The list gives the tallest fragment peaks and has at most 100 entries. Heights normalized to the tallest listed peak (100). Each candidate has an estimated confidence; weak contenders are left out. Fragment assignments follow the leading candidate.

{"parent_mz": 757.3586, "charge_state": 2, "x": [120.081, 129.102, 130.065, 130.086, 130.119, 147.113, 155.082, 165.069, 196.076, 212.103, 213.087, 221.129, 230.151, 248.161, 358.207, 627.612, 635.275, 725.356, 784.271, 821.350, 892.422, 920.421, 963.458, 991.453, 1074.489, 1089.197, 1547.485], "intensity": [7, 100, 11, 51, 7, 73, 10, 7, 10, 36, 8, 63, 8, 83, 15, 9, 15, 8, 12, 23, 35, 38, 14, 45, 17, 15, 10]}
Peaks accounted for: 147.113 (y1), 248.161 (y2), 635.275 (b5), 821.350 (b6), 920.421 (b7), 991.453 (b8), 129.102 (y1-H2O), 130.086 (y1-NH3), 230.151 (y2-H2O), 358.207 (y3-H2O), 1074.489 (b9-CH4SO), 221.129 (a2), 892.422 (a7), 963.458 (a8), 725.356 (parent-CH4SO++), 120.081 (imm(F))
Ranking: {"TFDRDWVAM(+15.99)QTK": 0.99}
Formula: C66H100N18O21S | Theoretical neutral mass: 1512.7031 Da | Mass error: -0.3 ppm | Matched intensity: 81% | Bond coverage: 6 of 11 | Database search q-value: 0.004

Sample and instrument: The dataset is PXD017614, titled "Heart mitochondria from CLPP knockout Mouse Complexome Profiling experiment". The analysed material came from Mus musculus. Protease for the digest: trypsin. The mass spectrometer was Q Exactive. Multiply charged fragments may be listed at their singly charged m/z, since the data were charge-deconvoluted.